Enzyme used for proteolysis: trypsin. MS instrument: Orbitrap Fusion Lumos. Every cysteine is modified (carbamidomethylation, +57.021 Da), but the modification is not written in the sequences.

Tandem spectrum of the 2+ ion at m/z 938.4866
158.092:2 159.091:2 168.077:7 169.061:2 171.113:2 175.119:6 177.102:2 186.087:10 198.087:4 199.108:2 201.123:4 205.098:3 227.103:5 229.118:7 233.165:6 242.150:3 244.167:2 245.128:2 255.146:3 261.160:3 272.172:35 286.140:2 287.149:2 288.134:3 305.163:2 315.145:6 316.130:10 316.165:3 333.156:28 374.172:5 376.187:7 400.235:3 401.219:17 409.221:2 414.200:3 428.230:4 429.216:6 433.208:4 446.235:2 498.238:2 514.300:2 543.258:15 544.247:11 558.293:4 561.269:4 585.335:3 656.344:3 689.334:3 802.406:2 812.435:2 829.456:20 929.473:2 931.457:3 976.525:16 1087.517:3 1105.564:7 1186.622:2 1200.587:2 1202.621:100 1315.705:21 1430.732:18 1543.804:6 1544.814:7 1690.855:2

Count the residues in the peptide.
16 residues in total.

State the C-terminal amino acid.
R, arginine.

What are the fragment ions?
y10 1202.62
y2 272.17
b3 333.16
y11 1315.71
y7 829.46
y12 1430.73
y3 401.22
y8 976.53
b5-H2O 543.26
b2 186.09
b3-NH3 316.13
y13 M+1 1544.81
internal FID 376.19
y9 1105.56
b2-H2O 168.08
internal ID 229.12
b4-NH3 429.22
y13 1543.80
internal FI-CO 233.17
y1 175.12
b3-H2O 315.15
internal PE 227.10
internal PEF 374.17
internal PFALE 558.29
b5 561.27
b4-H2O 428.23
internal GFID 433.21
internal ID-CO 201.12
internal PEFPFA 689.33
y2-NH3 255.15
internal PFA 316.17
y5 585.34
internal FI 261.16
internal GF 205.10
b6-H2O 656.34
precursor-H2O²⁺ 929.47
internal FP 245.13
internal PE-CO 199.11
internal GF-CO 177.10
a3 305.16
y4 514.30
a2 158.09
y7-NH3 812.44
b2-NH3 169.06
b4 446.24

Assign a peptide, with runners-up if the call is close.
  QGFIDLPEFPFALEPR, 99%

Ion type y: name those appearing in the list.
y1, y2, y3, y4, y5, y7, y8, y9, y10, y11, y12 and y13.